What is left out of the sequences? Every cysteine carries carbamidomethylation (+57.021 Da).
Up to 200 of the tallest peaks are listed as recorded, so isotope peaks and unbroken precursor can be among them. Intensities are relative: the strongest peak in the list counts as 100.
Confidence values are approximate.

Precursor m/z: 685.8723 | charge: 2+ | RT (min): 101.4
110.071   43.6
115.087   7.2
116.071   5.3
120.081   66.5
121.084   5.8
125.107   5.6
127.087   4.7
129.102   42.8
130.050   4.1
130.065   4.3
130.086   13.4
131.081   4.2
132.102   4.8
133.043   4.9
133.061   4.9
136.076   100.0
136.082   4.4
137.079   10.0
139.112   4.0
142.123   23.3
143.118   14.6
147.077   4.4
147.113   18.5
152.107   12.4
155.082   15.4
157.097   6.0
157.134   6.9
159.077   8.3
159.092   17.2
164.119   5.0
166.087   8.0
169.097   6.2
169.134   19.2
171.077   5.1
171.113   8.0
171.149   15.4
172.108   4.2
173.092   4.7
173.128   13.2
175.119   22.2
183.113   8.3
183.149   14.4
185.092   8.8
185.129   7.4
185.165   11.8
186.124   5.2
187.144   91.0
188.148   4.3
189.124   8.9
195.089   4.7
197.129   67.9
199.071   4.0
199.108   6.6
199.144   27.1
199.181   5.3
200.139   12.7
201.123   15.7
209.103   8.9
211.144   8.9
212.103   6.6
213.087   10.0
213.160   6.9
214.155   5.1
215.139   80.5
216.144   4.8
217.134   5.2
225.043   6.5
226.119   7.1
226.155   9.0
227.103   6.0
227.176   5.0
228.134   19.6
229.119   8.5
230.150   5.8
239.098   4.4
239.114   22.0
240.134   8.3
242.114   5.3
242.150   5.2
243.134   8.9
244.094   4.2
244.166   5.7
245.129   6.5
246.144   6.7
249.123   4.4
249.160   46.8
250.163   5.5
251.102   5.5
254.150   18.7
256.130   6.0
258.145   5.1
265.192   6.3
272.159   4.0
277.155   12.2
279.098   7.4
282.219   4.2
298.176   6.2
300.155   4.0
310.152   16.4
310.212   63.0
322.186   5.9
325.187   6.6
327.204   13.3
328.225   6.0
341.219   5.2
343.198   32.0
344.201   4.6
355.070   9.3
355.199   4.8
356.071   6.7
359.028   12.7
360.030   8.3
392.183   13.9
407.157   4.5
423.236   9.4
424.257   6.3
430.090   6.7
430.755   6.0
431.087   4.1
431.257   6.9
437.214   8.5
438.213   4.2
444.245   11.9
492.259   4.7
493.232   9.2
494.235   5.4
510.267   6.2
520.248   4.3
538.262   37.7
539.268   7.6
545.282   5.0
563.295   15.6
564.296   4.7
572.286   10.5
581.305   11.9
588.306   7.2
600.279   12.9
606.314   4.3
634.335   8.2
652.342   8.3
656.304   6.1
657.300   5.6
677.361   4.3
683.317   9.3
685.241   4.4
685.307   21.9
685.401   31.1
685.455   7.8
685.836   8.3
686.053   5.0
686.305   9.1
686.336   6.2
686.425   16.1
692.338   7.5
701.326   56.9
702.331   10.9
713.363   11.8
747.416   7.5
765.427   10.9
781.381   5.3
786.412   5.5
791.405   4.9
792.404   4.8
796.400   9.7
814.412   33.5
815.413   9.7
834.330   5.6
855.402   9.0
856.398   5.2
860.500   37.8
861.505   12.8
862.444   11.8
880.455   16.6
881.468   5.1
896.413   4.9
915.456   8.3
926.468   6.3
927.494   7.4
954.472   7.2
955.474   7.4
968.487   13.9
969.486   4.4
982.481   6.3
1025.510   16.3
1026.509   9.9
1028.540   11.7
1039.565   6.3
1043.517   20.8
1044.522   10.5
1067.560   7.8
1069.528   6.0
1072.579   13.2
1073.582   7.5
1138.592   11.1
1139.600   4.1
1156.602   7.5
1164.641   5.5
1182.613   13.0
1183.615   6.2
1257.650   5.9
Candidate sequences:
- LTLYDIAHTPGVA [very high]
Modified residues: none
Molecular formula: C63H99N15O19
Mass error: +4.3 ppm
Share of listed intensity explained: 38%
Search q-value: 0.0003
Protein: Malate dehydrogenase, mitochondrial (MDH2, Q32LG3)
Organism: Bos taurus
Peptide ends: one end was not made by the enzyme
Order not fixed by the main ion series: V12-A13
Explained peaks: imm(H) at 110.071; imm(Y) at 136.076; imm(Y) isotope at 137.079; y2-H2O at 171.113; a2 at 187.144; a2 isotope at 188.148; y2 at 189.124; b2-H2O at 197.129; b2 at 215.139; b2 isotope at 216.144; y3-H2O at 228.134; y3 at 246.144; int(PGV) at 254.150; int(TPG) at 256.130; int(DIA) at 300.155; int(AHT) at 310.152; b3-H2O at 310.212; int(IAH) at 322.186; y4-H2O at 325.187; b3 at 328.225; y4 at 343.198; y4 isotope at 344.201; int(TPGV) at 355.199; int(LYD) at 392.183; int(IAHT) at 423.236; int(DIAH) at 437.214; int(DIAH) isotope at 438.213; y5 at 444.245; int(TLYD) at 493.232; int(TLYD) isotope at 494.235; b10++ at 563.295; y6 at 581.305; b5-H2O at 588.306; b5 at 606.314; y7-H2O at 634.335; y7 at 652.342; precursor-NH3++ at 677.361; y8-H2O at 747.416; y8 at 765.427; y9-H2O at 862.444; y9 at 880.455; b8 at 927.494; y10-H2O at 1025.510; y10-H2O isotope at 1026.509; b9 at 1028.540; y10 at 1043.517; y10 isotope at 1044.522; y11-H2O at 1138.592; y11-H2O isotope at 1139.600; y11 at 1156.602; b11 at 1182.613; b11 isotope at 1183.615; y12 at 1257.650

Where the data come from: Organism: Bos taurus. Recorded for this sample: material: rod outer segment membranes. The sample was digested using trypsin. The mass spectrometer used was Orbitrap Exploris 480, with HCD as the fragmentation method.